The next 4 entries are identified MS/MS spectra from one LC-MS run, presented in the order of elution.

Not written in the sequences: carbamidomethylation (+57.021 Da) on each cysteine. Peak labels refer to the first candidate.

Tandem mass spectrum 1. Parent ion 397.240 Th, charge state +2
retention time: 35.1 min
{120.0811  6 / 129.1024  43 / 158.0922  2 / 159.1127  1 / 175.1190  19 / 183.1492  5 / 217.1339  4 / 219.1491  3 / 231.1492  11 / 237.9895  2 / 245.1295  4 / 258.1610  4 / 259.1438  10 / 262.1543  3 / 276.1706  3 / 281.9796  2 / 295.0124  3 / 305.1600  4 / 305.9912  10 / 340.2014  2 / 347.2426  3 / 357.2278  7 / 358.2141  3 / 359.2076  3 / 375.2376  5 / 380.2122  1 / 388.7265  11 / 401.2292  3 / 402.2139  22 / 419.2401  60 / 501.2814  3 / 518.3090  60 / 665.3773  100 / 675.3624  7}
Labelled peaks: 175.1190 = y1, 419.2401 = y3, 518.3090 = y4, 665.3773 = y5, 276.1706 = b2, 375.2376 = b3, 158.0922 = y1-NH3, 305.1600 = y2-NH3, 401.2292 = y3-H2O, 402.2139 = y3-NH3, 501.2814 = y4-NH3, 258.1610 = b2-H2O, 259.1438 = b2-NH3, 357.2278 = b3-H2O, 358.2141 = b3-NH3, 347.2426 = a3, 388.7265 = precursor-NH3 2+, 217.1339 = internal PF-CO, 245.1295 = internal PF, 120.0811 = imm. F
Proposed sequence: KFVPFR
Confidence: firm, 98%

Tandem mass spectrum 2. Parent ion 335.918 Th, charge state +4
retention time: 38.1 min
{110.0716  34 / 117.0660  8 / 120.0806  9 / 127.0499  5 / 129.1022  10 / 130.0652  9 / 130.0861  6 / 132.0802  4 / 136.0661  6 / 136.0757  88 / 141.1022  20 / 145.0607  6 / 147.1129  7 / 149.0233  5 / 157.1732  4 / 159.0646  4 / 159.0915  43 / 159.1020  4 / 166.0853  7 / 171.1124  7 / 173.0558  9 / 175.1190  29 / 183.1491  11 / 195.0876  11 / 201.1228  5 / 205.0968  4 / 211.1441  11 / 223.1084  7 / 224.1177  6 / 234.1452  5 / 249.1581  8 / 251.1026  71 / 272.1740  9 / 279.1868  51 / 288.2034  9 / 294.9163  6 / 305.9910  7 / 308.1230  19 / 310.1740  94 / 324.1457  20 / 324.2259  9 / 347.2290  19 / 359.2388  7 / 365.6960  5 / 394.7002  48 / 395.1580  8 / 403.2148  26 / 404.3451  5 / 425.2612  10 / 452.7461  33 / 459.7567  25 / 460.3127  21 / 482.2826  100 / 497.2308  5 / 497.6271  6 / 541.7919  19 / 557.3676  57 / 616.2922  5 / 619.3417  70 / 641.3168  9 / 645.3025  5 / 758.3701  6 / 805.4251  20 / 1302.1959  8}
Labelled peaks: 175.1190 = y1, 288.2034 = y2, 425.2612 = y3, 482.2826 = y4, 619.3417 = y5, 310.1740 = y5 2+, 805.4251 = y6, 403.2148 = y6 2+, 459.7567 = y7 2+, 145.0607 = b2, 394.7002 = y6-NH3 2+, 127.0499 = b2-H2O, 117.0660 = a2, 173.0558 = internal GN[Deamidated], 195.0876 = internal HG, 324.1457 = internal WH, 110.0716 = imm. H, 136.0757 = imm. Y, 159.0915 = imm. W
Proposed sequence: SGN[Deamidated]YLWHGHLR
Confidence: firm, 99%

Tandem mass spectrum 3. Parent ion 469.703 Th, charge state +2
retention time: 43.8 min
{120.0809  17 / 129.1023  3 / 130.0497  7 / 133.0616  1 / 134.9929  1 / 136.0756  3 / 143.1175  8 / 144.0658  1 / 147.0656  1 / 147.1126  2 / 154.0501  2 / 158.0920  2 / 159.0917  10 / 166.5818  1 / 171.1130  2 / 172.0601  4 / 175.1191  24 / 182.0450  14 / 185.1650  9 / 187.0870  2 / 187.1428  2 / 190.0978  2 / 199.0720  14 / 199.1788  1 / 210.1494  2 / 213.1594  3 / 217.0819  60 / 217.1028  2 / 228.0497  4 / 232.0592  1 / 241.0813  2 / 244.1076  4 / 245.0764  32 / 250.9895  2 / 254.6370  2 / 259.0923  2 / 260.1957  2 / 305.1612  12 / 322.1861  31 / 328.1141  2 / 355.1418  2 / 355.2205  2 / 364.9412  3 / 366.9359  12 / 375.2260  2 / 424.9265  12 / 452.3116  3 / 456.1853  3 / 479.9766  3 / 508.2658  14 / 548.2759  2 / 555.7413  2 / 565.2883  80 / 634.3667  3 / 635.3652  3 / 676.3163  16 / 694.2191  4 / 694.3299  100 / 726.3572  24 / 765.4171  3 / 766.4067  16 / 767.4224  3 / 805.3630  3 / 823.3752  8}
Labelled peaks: 175.1191 = y1, 322.1861 = y2, 508.2658 = y3, 565.2883 = y4, 694.3299 = y5, 823.3752 = y6, 245.0764 = b2, 158.0920 = y1-NH3, 305.1612 = y2-NH3, 676.3163 = y5-H2O, 805.3630 = y6-H2O, 228.0497 = b2-NH3, 217.0819 = a2, 241.0813 = internal EE-H2O, 244.1076 = internal GW, 259.0923 = internal EE, 120.0809 = imm. F, 159.0917 = imm. W
Proposed sequence: N[Deamidated]EEGWFR
Confidence: firm, 99%

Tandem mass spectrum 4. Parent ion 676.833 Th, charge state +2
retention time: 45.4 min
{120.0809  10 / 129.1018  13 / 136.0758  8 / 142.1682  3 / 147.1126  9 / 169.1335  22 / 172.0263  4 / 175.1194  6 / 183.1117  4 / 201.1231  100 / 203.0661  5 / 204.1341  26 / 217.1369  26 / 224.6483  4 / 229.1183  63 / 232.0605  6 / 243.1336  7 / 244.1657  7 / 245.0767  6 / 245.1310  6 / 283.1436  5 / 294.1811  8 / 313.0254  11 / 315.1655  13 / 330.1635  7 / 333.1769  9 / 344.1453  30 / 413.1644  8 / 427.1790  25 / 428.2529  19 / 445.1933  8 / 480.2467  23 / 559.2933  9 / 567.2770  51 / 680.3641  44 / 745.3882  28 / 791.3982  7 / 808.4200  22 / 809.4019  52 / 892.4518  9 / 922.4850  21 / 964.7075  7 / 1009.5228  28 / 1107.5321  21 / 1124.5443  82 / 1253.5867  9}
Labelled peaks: 147.1126 = y1, 204.1341 = y2, 333.1769 = y3, 480.2467 = y4, 567.2770 = y5, 680.3641 = y6, 809.4019 = y7, 922.4850 = y8, 1009.5228 = y9, 1124.5443 = y10, 1253.5867 = y11, 229.1183 = b2, 344.1453 = b3, 129.1018 = y1-H2O, 315.1655 = y3-H2O, 791.3982 = y7-H2O, 1107.5321 = y10-NH3, 413.1644 = b4-H2O, 201.1231 = a2, 203.0661 = internal DS, 243.1336 = internal LE, 245.0767 = internal ED, 330.1635 = internal SLE, 445.1933 = internal EDSL, 120.0809 = imm. F
Proposed sequence: VEDSLELSFQ[Deamidated]GK
Confidence: firm, 99%

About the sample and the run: The analysed material came from Homo sapiens. The peptides result from digestion with trypsin. Fragmented by HCD.